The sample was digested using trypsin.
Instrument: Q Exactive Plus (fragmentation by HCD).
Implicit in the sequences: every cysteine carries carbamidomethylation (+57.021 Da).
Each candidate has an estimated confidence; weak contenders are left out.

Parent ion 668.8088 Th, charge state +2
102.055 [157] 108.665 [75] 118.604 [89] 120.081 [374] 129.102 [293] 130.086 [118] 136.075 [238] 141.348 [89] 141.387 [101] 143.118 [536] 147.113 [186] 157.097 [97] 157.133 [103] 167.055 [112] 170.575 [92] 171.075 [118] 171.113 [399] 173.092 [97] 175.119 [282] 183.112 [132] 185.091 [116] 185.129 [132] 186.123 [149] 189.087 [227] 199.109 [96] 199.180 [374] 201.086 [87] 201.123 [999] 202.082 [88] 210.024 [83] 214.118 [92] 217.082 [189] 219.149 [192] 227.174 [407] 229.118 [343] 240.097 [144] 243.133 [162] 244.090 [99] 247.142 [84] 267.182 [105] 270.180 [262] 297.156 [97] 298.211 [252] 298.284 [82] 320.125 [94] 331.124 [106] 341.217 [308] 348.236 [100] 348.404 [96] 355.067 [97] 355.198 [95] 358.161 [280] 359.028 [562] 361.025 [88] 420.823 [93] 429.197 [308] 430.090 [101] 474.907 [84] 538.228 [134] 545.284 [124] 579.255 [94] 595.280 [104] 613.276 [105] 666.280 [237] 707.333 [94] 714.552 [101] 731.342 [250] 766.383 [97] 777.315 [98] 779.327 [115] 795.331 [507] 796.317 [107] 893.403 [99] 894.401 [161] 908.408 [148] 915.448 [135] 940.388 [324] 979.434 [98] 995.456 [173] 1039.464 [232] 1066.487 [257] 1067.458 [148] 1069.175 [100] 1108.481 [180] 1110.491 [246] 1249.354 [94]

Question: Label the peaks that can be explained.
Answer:
* 175.119 = y1 +R
* 538.228 = y4 +SM[+15.9949]E
* 666.280 = y5 +Q
* 795.331 = y6 +E
* 908.408 = y7 +I
* 979.434 = y8 +A
* 1108.481 = y9 +E
* 229.118 = b2 +DI
* 358.161 = b3 +E
* 429.197 = b4 +A
* 777.315 = y6-H2O
* 915.448 = y8-CH4SO
* 201.123 = a2
* 102.055 = immonium E

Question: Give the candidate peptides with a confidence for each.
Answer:
  DIEAIEQSM[+15.9949]ER, probability 99%

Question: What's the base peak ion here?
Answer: m/z: 201.123 | Ion: a2 | Description: the first 2 residues (DI), charge 1+, minus CO